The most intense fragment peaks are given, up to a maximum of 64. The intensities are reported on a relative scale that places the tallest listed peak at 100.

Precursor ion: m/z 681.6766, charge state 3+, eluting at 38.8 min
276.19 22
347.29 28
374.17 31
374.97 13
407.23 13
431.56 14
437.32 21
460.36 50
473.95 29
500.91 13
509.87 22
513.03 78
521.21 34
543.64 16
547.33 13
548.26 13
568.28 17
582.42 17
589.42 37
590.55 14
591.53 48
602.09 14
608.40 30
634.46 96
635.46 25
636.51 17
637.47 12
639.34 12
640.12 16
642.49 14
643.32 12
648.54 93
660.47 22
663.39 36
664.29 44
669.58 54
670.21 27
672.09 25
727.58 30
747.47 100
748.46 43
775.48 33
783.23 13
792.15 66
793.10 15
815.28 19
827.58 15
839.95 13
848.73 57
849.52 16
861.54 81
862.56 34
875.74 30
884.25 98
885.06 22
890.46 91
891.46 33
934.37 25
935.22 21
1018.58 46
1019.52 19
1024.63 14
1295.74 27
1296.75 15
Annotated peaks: 276.19 -> y(2) +TR; 347.29 -> y(3) +A; 460.36 -> y(4) +L; 589.42 -> y(5) +E; 660.47 -> y(6) +A; 775.48 -> y(7) +D; 890.46 -> y(8) +D; 1018.58 -> y(9) +Q; 509.87 -> y(9)++; 591.53 -> y(10)++ +Y; 1295.74 -> y(11) +N; 648.54 -> y(11)++; 407.23 -> b(4); 521.21 -> b(5) +N; 747.47 -> b(7) +LI; 861.54 -> b(8) +N; 431.56 -> b(8)++; 1024.63 -> b(9) +Y; 513.03 -> b(9)++; 727.58 -> b(13)++; 792.15 -> b(14)++ +E; 848.73 -> b(15)++ +L; 884.25 -> b(16)++ +A; 642.49 -> y(6)-H2O; 500.91 -> y(9)-H2O++; 582.42 -> y(10)-H2O++; 639.34 -> y(11)-H2O++; 634.46 -> b(6) or b(11)++; 590.55 -> y(5) iso1; 748.46 -> b(7) iso1; 862.56 -> b(8) iso1; 891.46 -> y(8) iso1; 1019.52 -> y(9) iso1; 1296.75 -> y(11) iso1
Best hit: HAVVNLINYQDDAELATR via the M+1 peak (0.55); else HAVVNLINYQ[Deamidated]DDAELATR (0.20); else HAVVNLIN[Deamidated]YQDDAELATR (0.10)
Protein match: Catenin beta-1 (CTNNB1, P35222); Residues: 134-151; Measured neutral mass: 2042.008 Da (M+1 peak)

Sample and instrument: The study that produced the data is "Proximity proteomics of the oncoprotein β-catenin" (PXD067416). The sample originates from Homo sapiens. Conditions of this sample: strain: HEK293T; material: cells, streptavidin pull-down of biotinylated proteins; genotype: BioID-CTNNB1 fusion, transient; treatment: biotin; dose: 50 µM biotin; time: 18 h biotin labelling; medium: DMEM with 10% fetal bovine serum. The peptides come from proteins digested with trypsin. Mass spectrometer: LTQ Orbitrap Velos. Fragmentation method: CID. Fragment masses are of low resolution, good to about 0.5 m/z.